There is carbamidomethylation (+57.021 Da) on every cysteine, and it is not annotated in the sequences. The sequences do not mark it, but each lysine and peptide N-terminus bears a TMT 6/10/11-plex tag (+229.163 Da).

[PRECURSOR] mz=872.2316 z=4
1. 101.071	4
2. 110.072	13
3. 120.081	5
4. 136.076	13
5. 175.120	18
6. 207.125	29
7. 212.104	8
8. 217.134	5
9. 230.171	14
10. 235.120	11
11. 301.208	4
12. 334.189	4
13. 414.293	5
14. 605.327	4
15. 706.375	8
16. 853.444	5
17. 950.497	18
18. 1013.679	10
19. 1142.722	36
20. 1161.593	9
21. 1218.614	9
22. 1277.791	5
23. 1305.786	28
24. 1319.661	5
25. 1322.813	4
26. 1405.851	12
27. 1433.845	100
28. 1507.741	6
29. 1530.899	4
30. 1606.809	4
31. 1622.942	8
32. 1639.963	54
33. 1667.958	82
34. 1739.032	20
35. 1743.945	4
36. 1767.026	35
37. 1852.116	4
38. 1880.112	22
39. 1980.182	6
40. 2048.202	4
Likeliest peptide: AIIEKEYQPHVIVSTTGPNPFTTLTDR
Estimated confidence: secure
Theoretical neutral mass: 3484.8972 Da
Mass error: +0.0 ppm
Intensity explained: 96%
Backbone bonds with an ion: 19 of 26
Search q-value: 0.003
From protein: Alpha-adducin (ADD1, P35611)
Protein positions: 544-570
Species: Homo sapiens
Observed mass: 3484.897 Da
Interpreted peaks: 1433.85 (b8) | 1667.96 (b10) | 1639.96 (a10) | 1142.72 (b6) | 1767.03 (b11) | 207.13 (internal PH-CO) | 1305.79 (b7) | 1880.11 (b12) | 1739.03 (a11) | 175.12 (y1) | 950.50 (y8) | 230.17 (whole tag) | 136.08 (immonium Y) | 110.07 (immonium H) | 1405.85 (a8) | 235.12 (internal PH) | 1013.68 (b5) | 1218.61 (y11) | 1161.59 (y10) | 706.38 (y6) | 212.10 (internal PN) | 1507.74 (y14) | 414.29 (b2) | 120.08 (immonium F) | 1319.66 (y12) | 1277.79 (a7) | 853.44 (y7) | 301.21 (b1) | 1530.90 (b9) | 605.33 (y5) | 101.07 (immonium Q) | 1852.12 (a12) | 2048.20 (b14-H2O) | 334.19 (internal PHV) | 1606.81 (y15)

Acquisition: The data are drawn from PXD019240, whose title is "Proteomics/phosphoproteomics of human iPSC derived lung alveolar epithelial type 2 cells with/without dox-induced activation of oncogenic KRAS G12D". Species: Homo sapiens. The sample: strain: iPSC line with NKX2-1 GFP and SFTPC tdTomato reporters; material: iPSC-derived alveolar epithelial type 2 cells; genotype: doxycycline-inducible KRAS G12D in AAVS1; extract: whole proteome; tmt mix: doxycycline vs vehicle. Protease for the digest: trypsin. Note that the instrument was Q Exactive HF-X. Note that fragments of known charge are reported as if singly charged.